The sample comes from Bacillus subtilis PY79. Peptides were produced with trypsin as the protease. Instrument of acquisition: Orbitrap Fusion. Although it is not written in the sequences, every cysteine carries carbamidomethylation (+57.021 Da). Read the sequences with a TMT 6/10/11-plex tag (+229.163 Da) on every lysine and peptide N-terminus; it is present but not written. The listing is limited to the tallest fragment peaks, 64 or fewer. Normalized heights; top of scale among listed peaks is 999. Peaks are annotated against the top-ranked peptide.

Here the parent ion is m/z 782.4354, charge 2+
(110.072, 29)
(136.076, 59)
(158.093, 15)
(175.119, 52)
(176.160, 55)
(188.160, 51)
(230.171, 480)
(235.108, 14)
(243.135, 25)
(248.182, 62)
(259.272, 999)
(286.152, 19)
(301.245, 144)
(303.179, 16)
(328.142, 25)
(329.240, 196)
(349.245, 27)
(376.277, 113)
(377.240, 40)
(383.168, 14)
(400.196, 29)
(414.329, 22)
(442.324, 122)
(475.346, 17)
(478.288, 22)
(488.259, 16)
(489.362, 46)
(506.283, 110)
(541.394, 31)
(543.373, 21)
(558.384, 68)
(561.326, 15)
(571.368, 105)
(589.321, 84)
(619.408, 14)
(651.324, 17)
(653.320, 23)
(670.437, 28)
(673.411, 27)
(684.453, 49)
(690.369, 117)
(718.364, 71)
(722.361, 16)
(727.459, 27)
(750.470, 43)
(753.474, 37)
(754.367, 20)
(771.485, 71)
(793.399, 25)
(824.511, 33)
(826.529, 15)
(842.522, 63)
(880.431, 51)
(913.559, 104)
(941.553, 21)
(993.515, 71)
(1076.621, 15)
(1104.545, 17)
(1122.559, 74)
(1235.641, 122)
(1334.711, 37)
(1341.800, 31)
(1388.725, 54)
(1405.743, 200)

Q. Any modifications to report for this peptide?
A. No, none.

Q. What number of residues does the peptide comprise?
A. Residue count: 12.

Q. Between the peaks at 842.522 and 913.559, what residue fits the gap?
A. Gap of 71.037 observed, consistent with residue mass 71.037 for alanine (A).

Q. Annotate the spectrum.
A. 175.119 = y1 +R | 303.179 = y2 +Q | 488.259 = y4 +AN | 651.324 = y5 +Y | 722.361 = y6 +A | 793.399 = y7 +A | 880.431 = y8 +S | 993.515 = y9 +L | 1122.559 = y10 +E | 1235.641 = y11 +I | 329.240 = b1 +V | 442.324 = b2 +I | 571.368 = b3 +E | 684.453 = b4 +L | 771.485 = b5 +S | 842.522 = b6 +A | 913.559 = b7 +A | 1076.621 = b8 +Y | 158.093 = y1-NH3 | 286.152 = y2-NH3 | 400.196 = y3-NH3 | 1104.545 = y10-H2O | 753.474 = b5-H2O | 824.511 = b6-H2O | 301.245 = a1 | 414.329 = a2 | 543.373 = a3 | 136.076 = imm Y | 230.171 = cleaved tag

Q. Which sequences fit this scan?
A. VIELSAAYANQR 0.99

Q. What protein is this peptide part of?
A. Probable acyl-CoA dehydrogenase (fadE, O32176), residues 280 to 291.

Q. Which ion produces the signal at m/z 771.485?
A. You are looking at b5 at m/z 771.485, which corresponds to the first 5 residues (VIELS), charge 1+.

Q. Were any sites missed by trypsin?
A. No.